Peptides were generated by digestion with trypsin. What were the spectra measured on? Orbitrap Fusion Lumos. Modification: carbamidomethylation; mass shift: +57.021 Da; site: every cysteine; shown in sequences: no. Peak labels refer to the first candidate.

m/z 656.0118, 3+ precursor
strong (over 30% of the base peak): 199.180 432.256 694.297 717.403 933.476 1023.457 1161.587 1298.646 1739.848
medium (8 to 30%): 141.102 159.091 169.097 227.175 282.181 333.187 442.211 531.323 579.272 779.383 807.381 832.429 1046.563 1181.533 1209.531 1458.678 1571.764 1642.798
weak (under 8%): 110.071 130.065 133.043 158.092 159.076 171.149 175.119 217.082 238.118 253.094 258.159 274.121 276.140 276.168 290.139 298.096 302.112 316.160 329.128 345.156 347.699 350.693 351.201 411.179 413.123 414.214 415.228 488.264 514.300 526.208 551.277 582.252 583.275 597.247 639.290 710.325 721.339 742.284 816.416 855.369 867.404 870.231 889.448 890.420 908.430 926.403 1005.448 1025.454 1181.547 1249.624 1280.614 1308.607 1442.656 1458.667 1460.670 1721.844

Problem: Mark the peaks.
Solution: 110.071 H immonium, 133.043 C(cam) immonium, 141.102 int. PA-CO, 158.092 y1-NH3+, 159.076 int. GT, 159.091 W immonium, 169.097 int. PA, 175.119 y1+, 199.180 a2+, 217.082 int. TD, 227.175 b2+, 253.094 int. HD, 258.159 y2-H2O+, 274.121 int. LC, 276.168 y2+, 282.181 int. LPA, 298.096 int. CH, 302.112 int. DW, 316.160 y3-NH3+, 333.187 y3+, 345.156 int. ALC, 350.693 y6-NH3++, 411.179 int. LCH, 413.123 int. CHD, 415.228 y4-NH3+, 432.256 y4+, 442.211 int. PALC, 514.300 y5-NH3+, 526.208 int. LCHD, 531.323 y5+, 579.272 int. PALCH, 694.297 int. PALCHD, 717.403 y6+, 832.429 y7+, 933.476 y8+, 1046.563 y9+, 1161.587 y10+, 1249.624 b11+, 1298.646 y11+, 1458.678 y12+, 1571.764 y13+, 1642.798 y14+, 1721.844 y15-H2O+, 1739.848 y15+

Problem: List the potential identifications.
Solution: ILPALCHDITDWVVGTR
Certainty: firm, 99%